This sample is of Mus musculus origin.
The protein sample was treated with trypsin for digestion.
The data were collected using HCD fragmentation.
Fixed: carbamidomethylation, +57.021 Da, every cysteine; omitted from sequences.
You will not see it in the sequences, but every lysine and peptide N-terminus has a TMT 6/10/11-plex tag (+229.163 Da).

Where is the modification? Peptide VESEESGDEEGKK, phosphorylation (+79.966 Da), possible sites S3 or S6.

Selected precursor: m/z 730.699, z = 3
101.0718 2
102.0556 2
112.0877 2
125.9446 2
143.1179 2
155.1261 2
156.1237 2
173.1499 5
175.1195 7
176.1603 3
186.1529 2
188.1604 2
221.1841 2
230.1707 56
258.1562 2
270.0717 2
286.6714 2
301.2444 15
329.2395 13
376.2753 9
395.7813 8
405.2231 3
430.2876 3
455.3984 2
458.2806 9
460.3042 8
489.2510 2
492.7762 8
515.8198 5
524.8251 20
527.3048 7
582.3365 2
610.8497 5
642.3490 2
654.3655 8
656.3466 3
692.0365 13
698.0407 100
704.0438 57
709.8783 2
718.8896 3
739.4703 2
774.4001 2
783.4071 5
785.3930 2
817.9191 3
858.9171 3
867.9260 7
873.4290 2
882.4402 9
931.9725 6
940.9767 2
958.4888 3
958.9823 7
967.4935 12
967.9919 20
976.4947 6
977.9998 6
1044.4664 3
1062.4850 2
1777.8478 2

S3, not S6, is consistent with y8^2 at 654.3655, y9^2 at 718.8896 and y10^2 at 783.4071. S3 is the site: VES(ph)EESGDEEGKK.

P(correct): 99%
Marked peaks:
mz,ion
102.0556,imm. E
230.1707,cleaved tag
301.2444,a1
329.2395,b1
376.2753,y1
395.7813,y3^2
430.2876,a2
458.2806,b2
460.3042,y4^2
515.8198,y5-H2O^2
524.8251,y5^2
527.3048,b3-H3PO4
582.3365,y6^2
610.8497,y7^2
654.3655,y8^2
656.3466,b4-H3PO4
698.0407,precursor-H3PO4^3
709.8783,y9-H2O^2
718.8896,y9^2
774.4001,y10-H2O^2
783.4071,y10^2
785.3930,b5-H3PO4
817.9191,y11-H3PO4^2
858.9171,b12-H3PO4^2
882.4402,y12-H3PO4^2
1044.4664,b8-H3PO4